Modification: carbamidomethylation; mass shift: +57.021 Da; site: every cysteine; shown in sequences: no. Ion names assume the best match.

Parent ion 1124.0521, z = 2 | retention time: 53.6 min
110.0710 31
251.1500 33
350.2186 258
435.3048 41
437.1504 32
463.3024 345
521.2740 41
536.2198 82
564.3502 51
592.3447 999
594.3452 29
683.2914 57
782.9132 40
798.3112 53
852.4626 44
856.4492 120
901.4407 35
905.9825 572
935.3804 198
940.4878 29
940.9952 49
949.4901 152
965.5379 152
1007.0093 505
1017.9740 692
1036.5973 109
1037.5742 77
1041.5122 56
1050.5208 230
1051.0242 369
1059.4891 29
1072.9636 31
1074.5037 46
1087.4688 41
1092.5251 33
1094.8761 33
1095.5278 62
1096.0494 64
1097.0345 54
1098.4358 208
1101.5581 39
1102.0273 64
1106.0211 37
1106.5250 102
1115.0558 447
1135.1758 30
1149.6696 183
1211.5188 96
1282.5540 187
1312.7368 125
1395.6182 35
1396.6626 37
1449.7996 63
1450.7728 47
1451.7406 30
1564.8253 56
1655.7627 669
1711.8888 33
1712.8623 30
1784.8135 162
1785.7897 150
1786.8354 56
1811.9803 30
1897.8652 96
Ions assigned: [(437.1504, "y_4"), (536.2198, "y_5 +V"), (683.2914, "y_6 +F"), (798.3112, "y_7 +D"), (935.3804, "y_8 +H"), (1098.4358, "y_9 +Y"), (1211.5188, "y_10 +L"), (1282.5540, "y_11 +A"), (1395.6182, "y_12 +I"), (1655.7627, "y_14 +PY"), (1784.8135, "y_15 +E"), (1897.8652, "y_16 +L"), (1017.9740, "y_17^2 +H"), (1074.5037, "y_18^2 +I"), (350.2186, "b_3 +VIH"), (463.3024, "b_4 +L"), (592.3447, "b_5 +E"), (852.4626, "b_7 +PY"), (965.5379, "b_8 +I"), (1036.5973, "b_9 +A"), (1149.6696, "b_10 +L"), (1312.7368, "b_11 +Y"), (1449.7996, "b_12 +H"), (1564.8253, "b_13 +D"), (782.9132, "b_13^2"), (1711.8888, "b_14 +F"), (856.4492, "b_14^2"), (905.9825, "b_15^2 +V"), (949.4901, "b_16^2 +S"), (1007.0093, "b_17^2 +D"), (1050.5208, "b_18^2 +S"), (940.4878, "b_16-H2O^2"), (1041.5122, "b_18-H2O^2"), (435.3048, "a_4"), (564.3502, "a_5"), (1115.0558, "precursor-H2O^2"), (251.1500, "IH internal"), (110.0710, "immonium H"), (940.9952, "b_16-H2O^2 13C"), (1051.0242, "b_18^2 13C")]
Matches: {"VIHLEPYIALYHDFVSDSE": "99%"}
Modified residues: none
Monoisotopic mass: 2246.0895 Da
Share of listed intensity explained: 87%
Order not shown by the fragments: P6-Y7

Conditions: Experimental condition: run type: standard. Acquired with HCD fragmentation. Material: synthetic peptides.